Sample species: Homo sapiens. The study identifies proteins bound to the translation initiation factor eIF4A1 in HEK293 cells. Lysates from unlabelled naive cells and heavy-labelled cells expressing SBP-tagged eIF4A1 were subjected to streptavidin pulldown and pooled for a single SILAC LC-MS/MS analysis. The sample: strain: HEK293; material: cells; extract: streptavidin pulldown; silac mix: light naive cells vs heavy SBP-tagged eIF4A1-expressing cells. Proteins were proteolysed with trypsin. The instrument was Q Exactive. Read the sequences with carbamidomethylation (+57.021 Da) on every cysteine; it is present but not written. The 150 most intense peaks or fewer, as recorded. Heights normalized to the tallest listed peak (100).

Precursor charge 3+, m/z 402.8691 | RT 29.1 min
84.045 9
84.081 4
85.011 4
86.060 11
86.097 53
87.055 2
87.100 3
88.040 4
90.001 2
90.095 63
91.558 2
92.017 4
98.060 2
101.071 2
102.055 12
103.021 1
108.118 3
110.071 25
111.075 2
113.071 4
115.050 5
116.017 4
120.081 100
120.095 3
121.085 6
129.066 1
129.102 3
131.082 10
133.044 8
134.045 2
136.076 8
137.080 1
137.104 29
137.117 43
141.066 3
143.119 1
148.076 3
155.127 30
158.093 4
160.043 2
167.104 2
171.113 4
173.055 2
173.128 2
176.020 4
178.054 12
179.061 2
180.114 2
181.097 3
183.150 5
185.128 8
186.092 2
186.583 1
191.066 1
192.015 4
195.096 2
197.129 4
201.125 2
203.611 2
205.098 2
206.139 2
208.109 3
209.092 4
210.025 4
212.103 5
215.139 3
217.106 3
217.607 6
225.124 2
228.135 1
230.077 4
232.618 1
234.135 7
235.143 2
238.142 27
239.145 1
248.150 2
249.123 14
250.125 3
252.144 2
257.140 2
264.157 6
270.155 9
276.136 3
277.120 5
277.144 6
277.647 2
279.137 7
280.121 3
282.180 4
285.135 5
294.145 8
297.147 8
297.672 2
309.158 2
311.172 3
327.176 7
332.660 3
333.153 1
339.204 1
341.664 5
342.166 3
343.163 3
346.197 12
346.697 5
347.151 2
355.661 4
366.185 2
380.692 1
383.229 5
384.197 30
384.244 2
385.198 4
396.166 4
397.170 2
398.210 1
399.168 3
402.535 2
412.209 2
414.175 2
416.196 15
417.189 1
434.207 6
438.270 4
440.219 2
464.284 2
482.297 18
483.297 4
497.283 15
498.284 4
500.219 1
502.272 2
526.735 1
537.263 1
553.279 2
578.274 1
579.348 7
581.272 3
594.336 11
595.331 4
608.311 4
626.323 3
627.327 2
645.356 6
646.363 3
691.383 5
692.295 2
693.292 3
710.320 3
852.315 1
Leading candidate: CK(+8)HFELGGDK(+8)
Match probability: 0.99
PTMs: a heavy SILAC label on K2 and a heavy SILAC label on K10
Precursor mass error: +1.7 ppm
Bonds covered: 8 of 9
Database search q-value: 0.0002
Observed mass: 1205.585 Da
Order taken from the database: C1-K2
Assigned peaks: imm E-H2O = 84.045, imm L/I = 86.097, internal-GG-CO = 87.055, imm L/I iso1 = 87.100, imm D = 88.040, imm E = 102.055, imm H = 110.071, imm H iso1 = 111.075, internal-GG = 115.050, imm F = 120.081, imm F iso1 = 121.085, a1 = 133.044, y1-H2O = 137.117, internal-LG-CO = 143.119, y1 = 155.127, internal-LG = 171.113, internal-GD = 173.055, b3-NH3++ = 209.092, b3++ = 217.607, internal-LGG = 228.135, internal-GGD = 230.077, internal-FE-CO = 249.123, internal-FE-CO iso1 = 250.125, y2-H2O = 252.144, internal-HF-CO = 257.140, y2 = 270.155, internal-FE = 277.120, b2-H2O = 279.137, b2-NH3 = 280.121, internal-HF = 285.135, b2 = 297.147, y3 = 327.176, internal-LGGD = 343.163, b5-NH3++ = 347.151, b5++ = 355.661, y4-H2O = 366.185, y4 = 384.197, y4 iso1 = 385.198, internal-HFE-H2O = 396.166, internal-HFE-H2O iso1 = 397.170, b6++ = 412.209, internal-HFE = 414.175, b3-H2O = 416.196, b3 = 434.207, y5 = 497.283, y5 iso1 = 498.284, b9++ = 526.735, a4 = 553.279, b4 = 581.272, y6-H2O = 608.311, y6 = 626.323, y6 iso1 = 627.327, b5-NH3 = 693.292, b5 = 710.320